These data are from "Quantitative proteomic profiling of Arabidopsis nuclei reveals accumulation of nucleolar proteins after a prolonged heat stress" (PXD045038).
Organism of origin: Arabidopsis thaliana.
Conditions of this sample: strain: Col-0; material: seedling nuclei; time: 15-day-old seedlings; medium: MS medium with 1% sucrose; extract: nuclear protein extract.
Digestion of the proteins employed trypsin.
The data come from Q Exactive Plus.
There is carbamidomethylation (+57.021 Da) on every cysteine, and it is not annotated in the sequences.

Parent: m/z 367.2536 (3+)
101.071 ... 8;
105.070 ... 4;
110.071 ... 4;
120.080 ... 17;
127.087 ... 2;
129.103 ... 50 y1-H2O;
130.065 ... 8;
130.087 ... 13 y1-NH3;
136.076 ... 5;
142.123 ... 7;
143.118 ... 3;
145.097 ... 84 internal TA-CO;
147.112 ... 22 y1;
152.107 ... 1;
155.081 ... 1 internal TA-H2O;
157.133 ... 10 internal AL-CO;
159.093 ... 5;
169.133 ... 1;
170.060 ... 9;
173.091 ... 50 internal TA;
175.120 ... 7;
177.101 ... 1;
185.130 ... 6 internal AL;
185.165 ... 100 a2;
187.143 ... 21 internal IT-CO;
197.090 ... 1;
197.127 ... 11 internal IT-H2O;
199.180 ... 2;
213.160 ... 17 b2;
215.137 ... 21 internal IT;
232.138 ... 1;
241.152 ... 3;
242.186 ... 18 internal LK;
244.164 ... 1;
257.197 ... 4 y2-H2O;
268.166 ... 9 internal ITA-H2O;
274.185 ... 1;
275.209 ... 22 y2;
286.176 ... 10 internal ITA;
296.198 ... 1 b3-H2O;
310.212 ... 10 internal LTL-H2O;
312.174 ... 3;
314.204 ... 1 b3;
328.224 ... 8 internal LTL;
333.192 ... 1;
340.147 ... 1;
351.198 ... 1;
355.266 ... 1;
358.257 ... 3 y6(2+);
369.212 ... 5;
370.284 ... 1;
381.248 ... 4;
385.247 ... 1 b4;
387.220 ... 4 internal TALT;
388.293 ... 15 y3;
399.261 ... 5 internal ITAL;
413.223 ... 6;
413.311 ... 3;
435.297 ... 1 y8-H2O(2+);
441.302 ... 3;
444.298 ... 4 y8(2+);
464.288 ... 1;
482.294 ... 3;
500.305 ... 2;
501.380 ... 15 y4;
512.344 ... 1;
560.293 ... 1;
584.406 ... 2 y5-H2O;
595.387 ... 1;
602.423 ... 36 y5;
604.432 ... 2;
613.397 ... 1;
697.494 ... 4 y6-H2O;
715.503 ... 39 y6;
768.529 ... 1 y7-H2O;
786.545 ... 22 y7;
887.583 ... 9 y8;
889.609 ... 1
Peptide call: VITALTLLKK
Reliability: 99%
PTMs: none
Elemental formula: C52H98N12O13
Monoisotopic mass: 1098.7376 Da
Bond coverage: 8 of 9